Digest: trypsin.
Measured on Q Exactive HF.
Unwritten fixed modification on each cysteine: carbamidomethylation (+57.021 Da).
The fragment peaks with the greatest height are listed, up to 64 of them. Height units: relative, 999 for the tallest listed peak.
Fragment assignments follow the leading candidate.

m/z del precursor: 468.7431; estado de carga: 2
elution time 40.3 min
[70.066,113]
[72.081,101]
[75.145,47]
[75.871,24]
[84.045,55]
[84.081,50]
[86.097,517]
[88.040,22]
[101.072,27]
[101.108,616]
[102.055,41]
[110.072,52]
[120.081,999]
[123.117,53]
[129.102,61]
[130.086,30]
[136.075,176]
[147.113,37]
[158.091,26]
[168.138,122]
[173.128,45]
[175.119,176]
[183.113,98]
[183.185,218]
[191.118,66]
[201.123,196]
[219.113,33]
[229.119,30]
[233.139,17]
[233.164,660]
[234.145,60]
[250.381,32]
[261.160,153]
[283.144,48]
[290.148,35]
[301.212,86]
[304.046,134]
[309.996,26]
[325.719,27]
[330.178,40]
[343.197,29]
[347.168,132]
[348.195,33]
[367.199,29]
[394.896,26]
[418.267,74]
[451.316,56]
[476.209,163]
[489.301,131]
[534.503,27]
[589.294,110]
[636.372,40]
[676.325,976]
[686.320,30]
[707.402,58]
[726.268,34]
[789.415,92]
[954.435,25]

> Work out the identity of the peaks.
175.119 [y1] | 290.148 [y2] | 347.168 [y3] | 476.209 [y4] | 589.294 [y5] | 676.325 [y6] | 789.415 [y7] | 261.160 [b2] | 348.195 [b3] | 158.091 [y1-NH3] | 330.178 [b3-H2O] | 233.164 [a2] | 173.128 [internal-LS-CO] | 183.113 [internal-LS-H2O] | 201.123 [internal-LS] | 84.045 [imm E-H2O] | 86.097 [imm L/I] | 88.040 [imm D] | 102.055 [imm E] | 120.081 [imm F]

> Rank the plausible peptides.
FLSLEGDR
Probability correct: 0.99

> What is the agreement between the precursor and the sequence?
Calculation gives m/z 468.7429, hence an error of +0.4 ppm.

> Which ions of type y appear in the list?
y1, y2, y3, y4, y5, y6 and y7.

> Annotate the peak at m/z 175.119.
The ion y1 accounts for m/z 175.119: the last residue (R), charge 1+.

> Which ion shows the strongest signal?
It is imm F at m/z 120.081: the immonium ion of phenylalanine.